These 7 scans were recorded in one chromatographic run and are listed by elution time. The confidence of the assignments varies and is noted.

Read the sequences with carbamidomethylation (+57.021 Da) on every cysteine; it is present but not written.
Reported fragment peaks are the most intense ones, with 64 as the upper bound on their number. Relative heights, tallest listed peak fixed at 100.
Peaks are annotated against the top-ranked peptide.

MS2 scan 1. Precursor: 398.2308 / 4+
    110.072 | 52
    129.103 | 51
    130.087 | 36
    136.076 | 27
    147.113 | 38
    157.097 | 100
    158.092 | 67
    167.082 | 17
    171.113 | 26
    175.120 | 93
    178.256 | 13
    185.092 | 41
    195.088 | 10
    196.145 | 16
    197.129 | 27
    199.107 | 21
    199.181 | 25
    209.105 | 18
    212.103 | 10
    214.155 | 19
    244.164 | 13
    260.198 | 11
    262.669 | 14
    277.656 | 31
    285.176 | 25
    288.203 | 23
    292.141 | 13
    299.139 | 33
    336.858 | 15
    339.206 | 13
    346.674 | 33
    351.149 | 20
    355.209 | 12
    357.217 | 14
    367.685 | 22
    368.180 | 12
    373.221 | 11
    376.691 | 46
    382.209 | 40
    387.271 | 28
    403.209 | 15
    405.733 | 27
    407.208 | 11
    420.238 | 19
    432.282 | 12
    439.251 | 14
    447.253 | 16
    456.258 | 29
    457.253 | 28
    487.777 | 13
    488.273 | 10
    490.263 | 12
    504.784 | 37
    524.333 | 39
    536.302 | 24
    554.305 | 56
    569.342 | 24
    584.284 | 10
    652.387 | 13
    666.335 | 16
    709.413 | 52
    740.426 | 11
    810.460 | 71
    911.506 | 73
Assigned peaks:
147.113	y1
260.198	y2
740.426	y6
439.251	y7++
487.777	y8++
536.302	y9++
420.238	b4
490.263	b9++
129.103	y1-H2O
130.087	y1-NH3
403.209	b4-NH3
110.072	imm(H)
ID: KPGHVPPHELTHIK
Confidence in the match: 0.90

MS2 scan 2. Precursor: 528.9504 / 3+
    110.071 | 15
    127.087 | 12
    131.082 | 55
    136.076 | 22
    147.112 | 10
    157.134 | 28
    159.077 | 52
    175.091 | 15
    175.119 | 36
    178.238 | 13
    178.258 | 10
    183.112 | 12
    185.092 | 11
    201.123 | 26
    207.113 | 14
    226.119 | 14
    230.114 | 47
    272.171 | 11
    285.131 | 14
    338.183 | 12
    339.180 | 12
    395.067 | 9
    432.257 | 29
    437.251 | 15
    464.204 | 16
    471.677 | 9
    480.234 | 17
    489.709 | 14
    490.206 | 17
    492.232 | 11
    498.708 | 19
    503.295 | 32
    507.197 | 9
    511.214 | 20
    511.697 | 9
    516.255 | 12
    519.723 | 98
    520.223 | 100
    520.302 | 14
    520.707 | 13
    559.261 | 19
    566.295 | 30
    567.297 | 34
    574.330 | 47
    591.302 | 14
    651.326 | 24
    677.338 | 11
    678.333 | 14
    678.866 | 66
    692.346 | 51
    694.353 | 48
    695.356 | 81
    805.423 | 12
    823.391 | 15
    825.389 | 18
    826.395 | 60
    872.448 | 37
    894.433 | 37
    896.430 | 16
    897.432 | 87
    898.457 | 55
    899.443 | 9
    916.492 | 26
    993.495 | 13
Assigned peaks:
175.119	y1
432.257	y4
503.295	y5
574.330	y6
678.866	y13++
694.353	b6-H2O
823.391	b7-H2O
894.433	b8-H2O
993.495	b9-H2O
201.123	a2
230.114	int AGT
ID: EVTERPEAVAAGTVR
Confidence in the match: 0.90

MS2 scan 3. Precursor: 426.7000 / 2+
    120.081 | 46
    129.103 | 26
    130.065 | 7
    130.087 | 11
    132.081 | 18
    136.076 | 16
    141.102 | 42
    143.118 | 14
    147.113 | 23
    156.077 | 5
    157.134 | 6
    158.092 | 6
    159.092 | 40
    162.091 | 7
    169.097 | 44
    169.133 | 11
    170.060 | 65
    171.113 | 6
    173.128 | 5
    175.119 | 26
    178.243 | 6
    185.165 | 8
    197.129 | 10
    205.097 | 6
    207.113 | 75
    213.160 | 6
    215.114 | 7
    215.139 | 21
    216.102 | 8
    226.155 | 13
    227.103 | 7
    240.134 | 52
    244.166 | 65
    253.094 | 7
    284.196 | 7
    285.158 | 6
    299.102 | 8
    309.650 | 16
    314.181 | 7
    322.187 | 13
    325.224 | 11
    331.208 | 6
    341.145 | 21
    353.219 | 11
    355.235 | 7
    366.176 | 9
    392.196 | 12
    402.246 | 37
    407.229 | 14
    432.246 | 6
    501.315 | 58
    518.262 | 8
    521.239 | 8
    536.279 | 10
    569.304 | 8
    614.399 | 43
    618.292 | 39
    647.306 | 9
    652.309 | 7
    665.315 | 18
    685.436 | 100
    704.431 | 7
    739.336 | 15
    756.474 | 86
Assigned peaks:
147.113	y1
392.196	y3
521.239	y4
618.292	y5
309.650	y5++
129.103	y1-H2O
130.087	y1-NH3
207.113	a2
120.081	imm(F)
ID: SFPENMK
Confidence in the match: 0.95

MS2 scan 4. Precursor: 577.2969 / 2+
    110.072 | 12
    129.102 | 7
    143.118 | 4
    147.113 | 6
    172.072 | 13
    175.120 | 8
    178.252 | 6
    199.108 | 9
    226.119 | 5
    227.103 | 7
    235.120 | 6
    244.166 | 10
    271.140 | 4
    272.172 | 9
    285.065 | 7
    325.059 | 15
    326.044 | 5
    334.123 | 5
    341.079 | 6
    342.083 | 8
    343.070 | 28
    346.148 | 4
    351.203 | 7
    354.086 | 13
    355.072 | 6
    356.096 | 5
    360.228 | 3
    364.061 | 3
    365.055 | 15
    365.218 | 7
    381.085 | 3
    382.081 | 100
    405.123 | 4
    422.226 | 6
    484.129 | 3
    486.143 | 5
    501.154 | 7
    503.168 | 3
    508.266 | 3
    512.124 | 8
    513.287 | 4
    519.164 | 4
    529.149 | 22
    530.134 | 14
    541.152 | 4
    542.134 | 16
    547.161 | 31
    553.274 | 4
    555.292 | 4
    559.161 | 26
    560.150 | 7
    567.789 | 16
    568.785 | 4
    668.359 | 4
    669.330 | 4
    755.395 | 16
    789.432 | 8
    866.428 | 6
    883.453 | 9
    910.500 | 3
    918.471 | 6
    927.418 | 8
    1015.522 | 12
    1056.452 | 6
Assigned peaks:
147.113	y1
422.226	y4
668.359	y6
755.395	y7
883.453	y8
172.072	b2
271.140	b3
129.102	y1-H2O
866.428	y8-NH3
568.785	prec-NH3++
ID: GNVQSVFSSTK
Confidence in the match: 0.90

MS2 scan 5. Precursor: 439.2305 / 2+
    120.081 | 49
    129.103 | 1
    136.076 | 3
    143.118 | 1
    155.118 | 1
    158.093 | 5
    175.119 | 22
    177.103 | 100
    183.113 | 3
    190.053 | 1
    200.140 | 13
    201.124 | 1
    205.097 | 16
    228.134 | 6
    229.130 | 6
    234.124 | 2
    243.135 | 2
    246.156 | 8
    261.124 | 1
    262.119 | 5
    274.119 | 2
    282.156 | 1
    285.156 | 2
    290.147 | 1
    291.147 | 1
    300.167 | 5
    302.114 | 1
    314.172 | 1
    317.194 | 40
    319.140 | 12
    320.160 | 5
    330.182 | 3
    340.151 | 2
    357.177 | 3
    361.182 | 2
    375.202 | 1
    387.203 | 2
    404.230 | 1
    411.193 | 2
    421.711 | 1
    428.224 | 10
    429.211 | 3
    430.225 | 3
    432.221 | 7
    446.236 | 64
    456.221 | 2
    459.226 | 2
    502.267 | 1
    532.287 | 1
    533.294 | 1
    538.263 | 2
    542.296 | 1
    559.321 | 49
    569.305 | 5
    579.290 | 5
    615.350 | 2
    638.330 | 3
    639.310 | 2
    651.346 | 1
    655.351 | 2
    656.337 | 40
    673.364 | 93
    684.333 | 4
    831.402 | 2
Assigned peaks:
175.119	y1
246.156	y2
317.194	y3
446.236	y4
559.321	y5
673.364	y6
205.097	b2
319.140	b3
432.221	b4
158.093	y1-NH3
229.130	y2-NH3
300.167	y3-NH3
428.224	y4-H2O
429.211	y4-NH3
542.296	y5-NH3
655.351	y6-H2O
656.337	y6-NH3
302.114	b3-NH3
177.103	a2
291.147	a3
404.230	a4
430.225	prec-H2O++
200.140	int NL-CO
228.134	int NL
234.124	int FN-CO
243.135	int LE
262.119	int FN
314.172	int LEA
357.177	int NLE
375.202	int FNL
120.081	imm(F)
ID: GFNLEAAR
Confidence in the match: 0.99

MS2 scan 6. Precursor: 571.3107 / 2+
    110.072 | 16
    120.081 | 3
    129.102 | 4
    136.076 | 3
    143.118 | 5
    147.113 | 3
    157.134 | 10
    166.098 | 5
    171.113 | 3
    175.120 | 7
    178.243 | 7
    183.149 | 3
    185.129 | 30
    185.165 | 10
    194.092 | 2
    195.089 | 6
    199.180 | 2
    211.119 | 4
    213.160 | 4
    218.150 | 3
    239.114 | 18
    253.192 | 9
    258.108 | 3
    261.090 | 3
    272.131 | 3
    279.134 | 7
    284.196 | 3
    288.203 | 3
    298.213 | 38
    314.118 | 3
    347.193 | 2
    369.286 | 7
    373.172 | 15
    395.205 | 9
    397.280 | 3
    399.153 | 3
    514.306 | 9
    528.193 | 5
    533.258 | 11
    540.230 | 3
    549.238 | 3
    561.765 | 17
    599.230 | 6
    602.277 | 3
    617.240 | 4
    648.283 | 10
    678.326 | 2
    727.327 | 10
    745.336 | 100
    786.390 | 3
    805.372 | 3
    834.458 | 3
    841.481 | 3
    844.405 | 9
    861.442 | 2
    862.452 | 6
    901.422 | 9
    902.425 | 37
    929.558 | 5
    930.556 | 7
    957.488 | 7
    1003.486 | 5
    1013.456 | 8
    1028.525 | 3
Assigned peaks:
147.113	y1
218.150	y2
347.193	y3
533.258	y5
648.283	y6
745.336	y7
373.172	y7++
844.405	y8
957.488	y9
1028.525	y10
185.129	b2
298.213	b3
397.280	b4
129.102	y1-H2O
727.327	y7-H2O
157.134	a2
369.286	a4
185.165	int LV-CO
213.160	int LV
284.196	int ALV
399.153	int PDGE
528.193	int PDGEE
599.230	int PDGEEA
ID: LALVPDGEEAK
Confidence in the match: 0.99

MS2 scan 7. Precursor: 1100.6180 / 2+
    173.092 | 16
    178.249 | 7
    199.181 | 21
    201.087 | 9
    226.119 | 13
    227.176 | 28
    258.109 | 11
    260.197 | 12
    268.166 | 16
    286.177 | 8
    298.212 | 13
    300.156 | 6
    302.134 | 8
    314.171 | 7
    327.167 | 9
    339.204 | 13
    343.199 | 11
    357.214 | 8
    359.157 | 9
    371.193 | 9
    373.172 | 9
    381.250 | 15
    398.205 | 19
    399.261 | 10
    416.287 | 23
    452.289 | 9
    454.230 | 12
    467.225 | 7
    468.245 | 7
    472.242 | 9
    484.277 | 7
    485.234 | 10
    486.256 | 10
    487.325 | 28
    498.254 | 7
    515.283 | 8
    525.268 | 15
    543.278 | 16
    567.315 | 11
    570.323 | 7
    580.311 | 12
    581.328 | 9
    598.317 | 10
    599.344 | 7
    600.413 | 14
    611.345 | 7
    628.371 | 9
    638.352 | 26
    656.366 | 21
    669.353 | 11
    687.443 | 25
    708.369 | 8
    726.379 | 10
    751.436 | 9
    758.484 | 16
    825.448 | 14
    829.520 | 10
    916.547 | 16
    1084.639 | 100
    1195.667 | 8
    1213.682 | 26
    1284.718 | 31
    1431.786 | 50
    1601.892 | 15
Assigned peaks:
260.197	y2
416.287	y4
487.325	y5
600.413	y6
687.443	y7
758.484	y8
829.520	y9
916.547	y10
1084.639	y12
1213.682	y13
1284.718	y14
1431.786	y15
1601.892	y17
227.176	b2
298.212	b3
399.261	b4
599.344	b6
656.366	b7
1195.667	y13-H2O
381.250	b4-H2O
452.289	b5-H2O
581.328	b6-H2O
638.352	b7-H2O
751.436	b8-H2O
199.181	a2
628.371	a7
173.092	int AT
201.087	int AE
258.109	int AEG
268.166	int LAT-H2O
286.177	int LAT
300.156	int EGI
302.134	int TAE
327.167	int PASA
343.199	int AASL
357.214	int LATA
359.157	int TAEG
371.193	int AEGI
373.172	int ATAE
398.205	int PASAA
485.234	int PASAAS
ID: LLATAEGIFAEPASAASLAGVLK
Confidence in the match: 0.50
Other possibilities: LLATAEGIFAEPASAASLAGVIK, probability 0.50
Leucine and isoleucine cannot be told apart here.

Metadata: Material from Moorella thermoacetica ATCC 39073 was analysed. Conditions of this sample: strain: ATCC 39073. The peptides come from proteins digested with trypsin. Data were collected with HCD fragmentation on Orbitrap Fusion Lumos.